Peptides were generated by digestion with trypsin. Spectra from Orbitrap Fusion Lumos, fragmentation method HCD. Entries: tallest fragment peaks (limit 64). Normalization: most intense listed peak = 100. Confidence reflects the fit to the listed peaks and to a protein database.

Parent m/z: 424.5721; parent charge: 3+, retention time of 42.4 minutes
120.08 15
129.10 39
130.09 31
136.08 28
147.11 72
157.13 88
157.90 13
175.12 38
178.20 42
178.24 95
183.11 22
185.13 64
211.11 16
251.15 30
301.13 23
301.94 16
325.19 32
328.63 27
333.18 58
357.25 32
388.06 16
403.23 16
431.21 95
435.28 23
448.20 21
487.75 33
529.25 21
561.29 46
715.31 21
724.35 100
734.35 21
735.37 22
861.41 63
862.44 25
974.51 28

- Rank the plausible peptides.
  1) IALLHYLDGEK	0.99

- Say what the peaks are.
  724.35 y6 | 431.21 y7 2+ | 157.13 a2 | 147.11 y1 | 185.13 b2 | 861.41 y7 | 333.18 y3 | 561.29 y5 | 129.10 y1-H2O | 487.75 y8 2+ | 130.09 y1-NH3 | 251.15 internal LH | 974.51 y8 | 136.08 Y immonium | 301.13 internal HY | 435.28 internal ALLH | 448.20 y4

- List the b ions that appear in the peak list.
  b2.

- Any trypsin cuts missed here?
  No.

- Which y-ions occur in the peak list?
  y1, y3, y4, y5, y6, y7 and y8.

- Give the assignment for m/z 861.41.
  m/z 861.41 = y7; the last 7 residues (HYLDGEK), charge 1+.